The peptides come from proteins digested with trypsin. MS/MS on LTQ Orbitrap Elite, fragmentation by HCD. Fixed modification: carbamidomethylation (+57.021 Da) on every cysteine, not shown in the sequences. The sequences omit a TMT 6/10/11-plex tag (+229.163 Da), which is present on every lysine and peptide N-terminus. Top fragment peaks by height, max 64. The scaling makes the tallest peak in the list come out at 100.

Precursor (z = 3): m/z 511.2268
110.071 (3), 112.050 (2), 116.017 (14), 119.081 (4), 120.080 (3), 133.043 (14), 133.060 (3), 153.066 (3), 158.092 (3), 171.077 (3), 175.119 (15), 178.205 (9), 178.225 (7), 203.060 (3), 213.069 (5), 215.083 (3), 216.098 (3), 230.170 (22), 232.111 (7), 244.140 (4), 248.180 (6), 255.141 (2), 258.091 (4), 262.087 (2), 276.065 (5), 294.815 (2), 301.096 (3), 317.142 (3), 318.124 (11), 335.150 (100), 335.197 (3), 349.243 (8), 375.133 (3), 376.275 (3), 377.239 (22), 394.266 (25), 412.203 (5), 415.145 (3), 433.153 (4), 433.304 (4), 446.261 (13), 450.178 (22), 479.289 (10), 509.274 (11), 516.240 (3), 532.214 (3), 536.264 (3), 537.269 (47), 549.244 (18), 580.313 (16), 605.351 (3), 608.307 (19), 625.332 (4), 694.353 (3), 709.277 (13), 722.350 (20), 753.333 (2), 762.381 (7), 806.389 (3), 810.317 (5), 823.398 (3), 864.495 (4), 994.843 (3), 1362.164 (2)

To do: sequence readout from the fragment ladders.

Precursor (3+) at m/z 511.2268: neutral mass 1530.659 Da.

y series, C-terminal end first, starting from the mass of water plus a proton (19.018):
y1 175.119: +156.101 = R
y2 335.150: +160.031 = C(+57.02)
y3 450.178: +115.028 = D
y4 549.244: +99.066 = V
y5 709.277: +160.033 = C(+57.02)
y6 810.317: +101.040 = T
The whole peptide (MH+) lies 721.35 above the last y ion, matching an open gap

b ions read from the N-terminal end; the starting point is a proton (1.007):
b1 377.239: +376.232 = F with the terminal +229.16
b2 537.269: +160.030 = C(+57.02)
b3 608.307: +71.038 = A
b4 722.350: +114.043 = N
b5 823.398: +101.048 = T

Answer: the peptide is FCANTCVDCR, with calculated mass 1530.658 Da.

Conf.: 0.99
Annotation:
* 335.150 = y2
* 537.269 = b2
* 230.170 = cleaved tag
* 450.178 = y3
* 377.239 = b1
* 722.350 = b4
* 608.307 = b3
* 549.244 = y4
* 580.313 = a3
* 175.119 = y1
* 133.043 = immonium C(cam)
* 709.277 = y5
* 509.274 = a2
* 318.124 = y2-NH3
* 349.243 = a1
* 276.065 = DC internal
* 810.317 = y6
* 433.153 = y3-NH3
* 532.214 = y4-NH3
* 823.398 = b5
* 120.080 = immonium F
* 216.098 = NT internal
* 375.133 = CVD internal
* 158.092 = y1-NH3
* 694.353 = a4
* 262.087 = TC internal